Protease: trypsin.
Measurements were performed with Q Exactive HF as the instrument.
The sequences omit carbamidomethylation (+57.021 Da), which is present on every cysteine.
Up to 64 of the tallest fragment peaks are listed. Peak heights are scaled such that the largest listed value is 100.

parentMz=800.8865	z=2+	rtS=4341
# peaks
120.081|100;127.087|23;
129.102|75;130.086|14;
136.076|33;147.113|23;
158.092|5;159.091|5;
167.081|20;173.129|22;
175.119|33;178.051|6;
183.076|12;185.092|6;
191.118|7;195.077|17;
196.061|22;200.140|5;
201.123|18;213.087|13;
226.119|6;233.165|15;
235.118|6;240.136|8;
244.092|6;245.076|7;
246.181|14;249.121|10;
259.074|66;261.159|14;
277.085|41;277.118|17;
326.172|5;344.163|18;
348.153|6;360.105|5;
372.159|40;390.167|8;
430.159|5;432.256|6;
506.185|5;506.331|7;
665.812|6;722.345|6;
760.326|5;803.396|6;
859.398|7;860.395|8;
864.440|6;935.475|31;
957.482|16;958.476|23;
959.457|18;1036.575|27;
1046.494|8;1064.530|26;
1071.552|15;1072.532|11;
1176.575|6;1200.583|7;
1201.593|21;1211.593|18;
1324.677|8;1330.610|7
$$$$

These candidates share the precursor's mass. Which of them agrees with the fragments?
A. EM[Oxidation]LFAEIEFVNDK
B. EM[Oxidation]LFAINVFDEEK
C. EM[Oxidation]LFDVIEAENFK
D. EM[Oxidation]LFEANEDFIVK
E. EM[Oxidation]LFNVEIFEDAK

(D)

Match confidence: 90%
Explained peaks:
- 120.081: imm F
- 129.102: y1-18
- 130.086: y1-17
- 147.113: y1
- 213.087: b2-64
- 246.181: y2
- 259.074: b2-18
- 277.085: b2
- 326.172: b3-64
- 348.153: internal FEA
- 372.159: b3-18
- 390.167: b3
- 430.159: internal ANED
- 506.185: internal NEDF
- 506.331: y4
- 864.440: y7
- 935.475: y8
- 1064.530: y9
- 1211.593: y10
- 1324.677: y11